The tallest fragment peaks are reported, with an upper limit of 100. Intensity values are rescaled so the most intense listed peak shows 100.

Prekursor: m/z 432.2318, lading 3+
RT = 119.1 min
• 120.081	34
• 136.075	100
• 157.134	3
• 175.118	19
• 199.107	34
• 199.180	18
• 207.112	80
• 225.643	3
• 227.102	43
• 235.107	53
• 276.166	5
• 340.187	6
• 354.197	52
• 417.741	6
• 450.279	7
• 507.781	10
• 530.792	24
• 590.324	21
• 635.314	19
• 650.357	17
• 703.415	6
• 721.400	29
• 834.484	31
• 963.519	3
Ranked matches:
1. AYPELAAEFKR, 99%
Modified residues: none; Theoretical neutral mass: 1293.6717 Da; Explained intensity: 87%; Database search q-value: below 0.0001; Source protein: Transketolase (tktA, Q88D62); Species: Pseudomonas putida; Order taken from the database: A1-Y2, A7-E8, F9-K10
Peak identities: 175.118: y1+ | 450.279: y3+ | 225.643: y3++ | 650.357: y5+ | 721.400: y6+ | 834.484: y7+ | 417.741: y7++ | 963.519: y8+ | 530.792: y9++ | 354.197: y9+++ | 235.107: b2+ | 207.112: a2+ | 199.107: int(PE-CO) | 227.102: int(PE) | 340.187: int(PEL) | 120.081: imm(F) | 136.075: imm(Y)

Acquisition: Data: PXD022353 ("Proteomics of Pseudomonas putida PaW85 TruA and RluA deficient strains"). Derived from Pseudomonas putida KT2440. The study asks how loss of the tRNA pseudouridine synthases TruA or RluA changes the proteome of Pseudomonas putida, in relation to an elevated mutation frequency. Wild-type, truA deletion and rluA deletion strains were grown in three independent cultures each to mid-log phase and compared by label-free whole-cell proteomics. Conditions of this sample: strain: PaW85 (KT2440 isogenic); material: whole cells; genotype: wild type; medium: M9 glucose + casamino acids; time: mid-log phase. The digestion used trypsin. Instrument = LTQ Orbitrap XL.